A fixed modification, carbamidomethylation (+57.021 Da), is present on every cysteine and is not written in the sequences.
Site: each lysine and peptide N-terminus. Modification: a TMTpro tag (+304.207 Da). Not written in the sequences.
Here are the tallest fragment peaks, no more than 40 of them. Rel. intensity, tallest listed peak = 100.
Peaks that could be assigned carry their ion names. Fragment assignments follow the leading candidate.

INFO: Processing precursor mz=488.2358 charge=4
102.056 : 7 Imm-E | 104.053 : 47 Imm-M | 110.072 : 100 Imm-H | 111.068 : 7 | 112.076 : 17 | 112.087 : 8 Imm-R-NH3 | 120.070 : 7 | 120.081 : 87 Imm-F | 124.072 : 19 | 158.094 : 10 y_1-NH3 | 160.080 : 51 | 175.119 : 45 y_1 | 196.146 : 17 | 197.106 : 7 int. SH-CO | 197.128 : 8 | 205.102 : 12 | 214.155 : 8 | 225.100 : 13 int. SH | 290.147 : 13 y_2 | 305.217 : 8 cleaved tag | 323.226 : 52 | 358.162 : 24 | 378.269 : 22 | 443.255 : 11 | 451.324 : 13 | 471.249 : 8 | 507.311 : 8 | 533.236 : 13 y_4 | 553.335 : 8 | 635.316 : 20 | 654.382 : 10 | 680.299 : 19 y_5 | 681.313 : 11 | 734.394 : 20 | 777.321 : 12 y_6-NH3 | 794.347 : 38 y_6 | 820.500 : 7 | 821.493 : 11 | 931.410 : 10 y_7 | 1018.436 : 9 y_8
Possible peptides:
* MTTFFSHNFNEDR [99%]
Modifications: only the fixed ones; Chemical formula: C80[13C]7H125N21[15N]2O26S; Monoisotopic mass: 1948.9062 Da; Bond coverage: 7 of 12; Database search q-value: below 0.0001; Protein's organism: Mus musculus; Order not fixed by the main ion series: M1-F5, N10-E11

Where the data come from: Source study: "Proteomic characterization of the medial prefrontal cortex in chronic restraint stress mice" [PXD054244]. Sample source (organism): Mus musculus. The sample: material: medial prefrontal cortex. The enzyme used for digestion was trypsin. Tandem mass spectra were obtained on Orbitrap Fusion Lumos.